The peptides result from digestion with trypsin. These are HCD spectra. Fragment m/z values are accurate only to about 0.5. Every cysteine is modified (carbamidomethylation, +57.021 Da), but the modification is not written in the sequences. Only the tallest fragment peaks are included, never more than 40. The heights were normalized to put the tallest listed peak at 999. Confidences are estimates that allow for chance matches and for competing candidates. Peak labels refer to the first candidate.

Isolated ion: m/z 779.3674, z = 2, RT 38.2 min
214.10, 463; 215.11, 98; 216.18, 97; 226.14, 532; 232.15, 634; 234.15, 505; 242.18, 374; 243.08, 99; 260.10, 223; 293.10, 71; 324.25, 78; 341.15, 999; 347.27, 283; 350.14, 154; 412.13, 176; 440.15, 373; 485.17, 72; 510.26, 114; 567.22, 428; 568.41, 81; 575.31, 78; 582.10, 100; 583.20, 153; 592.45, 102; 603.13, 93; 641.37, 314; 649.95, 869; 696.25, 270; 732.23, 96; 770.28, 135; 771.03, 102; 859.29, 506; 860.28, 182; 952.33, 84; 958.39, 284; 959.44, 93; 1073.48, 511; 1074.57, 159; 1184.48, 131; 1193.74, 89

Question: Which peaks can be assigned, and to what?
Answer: 649.95: y11^2, 232.15: a2, 1073.48: y9, 859.29: y7, 234.15: y2, 567.22: y5, 242.18: b2-18, 958.39: y8, 347.27: y3, 696.25: y6, 260.10: b2, 860.28: y7 isotope, 1074.57: y9 isotope, 583.20: b5-17, 770.28: prec-18^2, 1184.48: y10-17, 510.26: y4, 592.45: y10-18^2, 582.10: b5-18, 959.44: y8 isotope, 568.41: y5 isotope, 485.17: b4

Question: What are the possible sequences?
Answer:
#1 QMPQDVYEGYLSK, confident, 99%

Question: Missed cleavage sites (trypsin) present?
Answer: No missed cleavages.

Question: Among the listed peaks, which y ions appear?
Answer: y2, y3, y4, y5, y6, y7, y8, y9 and y11.

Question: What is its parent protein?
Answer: Putative NAD(P)H nitroreductase YfkO (yfkO, O34475), residues 109 to 121.

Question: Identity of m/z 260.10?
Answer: m/z 260.10 = b2; the first 2 residues (QM), charge 1+.